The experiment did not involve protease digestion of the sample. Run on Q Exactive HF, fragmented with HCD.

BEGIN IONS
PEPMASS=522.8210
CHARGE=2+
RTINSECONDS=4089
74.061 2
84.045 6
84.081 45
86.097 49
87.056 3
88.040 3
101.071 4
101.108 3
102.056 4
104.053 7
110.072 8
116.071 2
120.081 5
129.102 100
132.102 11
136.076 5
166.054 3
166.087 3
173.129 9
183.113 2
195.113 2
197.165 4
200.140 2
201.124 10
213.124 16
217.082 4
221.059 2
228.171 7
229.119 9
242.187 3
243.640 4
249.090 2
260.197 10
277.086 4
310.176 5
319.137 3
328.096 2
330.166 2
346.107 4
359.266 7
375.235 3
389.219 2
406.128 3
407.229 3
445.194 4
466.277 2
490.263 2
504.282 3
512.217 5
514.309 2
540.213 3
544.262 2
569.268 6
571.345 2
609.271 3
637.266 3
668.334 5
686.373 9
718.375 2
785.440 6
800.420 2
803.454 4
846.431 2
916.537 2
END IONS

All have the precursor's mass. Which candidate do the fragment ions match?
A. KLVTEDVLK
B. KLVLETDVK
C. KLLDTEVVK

The answer is A. Per candidate, the matched b and y ions number 8 for A, 3 for B and 4 for C.

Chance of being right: 95%
Peak annotations: 74.061 imm(T) | 84.045 imm(E-H2O) | 84.081 imm(K-NH3) | 86.097 imm(L/I) | 88.040 imm(D) | 101.108 a1 | 102.056 imm(E) | 129.102 y1-H2O | 242.187 b2 | 260.197 y2 | 330.166 int. VTE | 359.266 y3 | 445.194 int. VTED | 514.309 precursor-NH3^2 | 571.345 b5 | 686.373 b6 | 785.440 b7 | 803.454 y7 | 916.537 y8